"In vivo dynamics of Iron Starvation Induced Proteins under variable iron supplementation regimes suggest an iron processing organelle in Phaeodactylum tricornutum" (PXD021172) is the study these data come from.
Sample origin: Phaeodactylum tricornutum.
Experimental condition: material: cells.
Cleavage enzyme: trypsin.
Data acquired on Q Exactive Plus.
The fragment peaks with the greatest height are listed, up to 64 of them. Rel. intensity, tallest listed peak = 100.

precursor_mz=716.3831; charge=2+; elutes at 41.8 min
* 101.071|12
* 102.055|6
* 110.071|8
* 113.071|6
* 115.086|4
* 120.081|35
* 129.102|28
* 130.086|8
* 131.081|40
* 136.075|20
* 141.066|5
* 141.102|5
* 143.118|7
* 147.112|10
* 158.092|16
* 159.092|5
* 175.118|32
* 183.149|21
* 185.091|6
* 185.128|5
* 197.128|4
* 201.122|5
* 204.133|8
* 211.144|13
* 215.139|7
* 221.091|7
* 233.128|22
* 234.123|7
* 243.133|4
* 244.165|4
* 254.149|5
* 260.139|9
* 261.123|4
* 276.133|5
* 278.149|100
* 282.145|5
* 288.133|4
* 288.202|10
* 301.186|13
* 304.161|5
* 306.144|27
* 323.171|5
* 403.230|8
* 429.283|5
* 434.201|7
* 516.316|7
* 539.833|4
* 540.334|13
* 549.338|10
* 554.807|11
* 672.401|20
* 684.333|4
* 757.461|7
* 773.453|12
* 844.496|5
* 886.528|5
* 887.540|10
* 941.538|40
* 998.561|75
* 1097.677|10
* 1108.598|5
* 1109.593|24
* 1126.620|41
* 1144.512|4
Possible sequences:
* [+57.0215]-TFQGPATGVIVER (55%)
Neutral mass: 1430.752 Da
Explained peaks: {"175.118": "y1", "304.161": "y2", "403.230": "y3", "516.316": "y4", "672.401": "y6", "773.453": "y7", "844.496": "y8", "941.538": "y9", "998.561": "y10", "1126.620": "y11", "306.144": "b2", "434.201": "b3", "158.092": "y1-NH3", "1108.598": "y11-H2O", "1109.593": "y11-NH3", "554.807": "y11-H2O 2+", "288.133": "b2-H2O", "131.081": "a1", "278.149": "a2", "276.133": "int FQ", "101.071": "immonium Q", "102.055": "immonium E", "120.081": "immonium F"}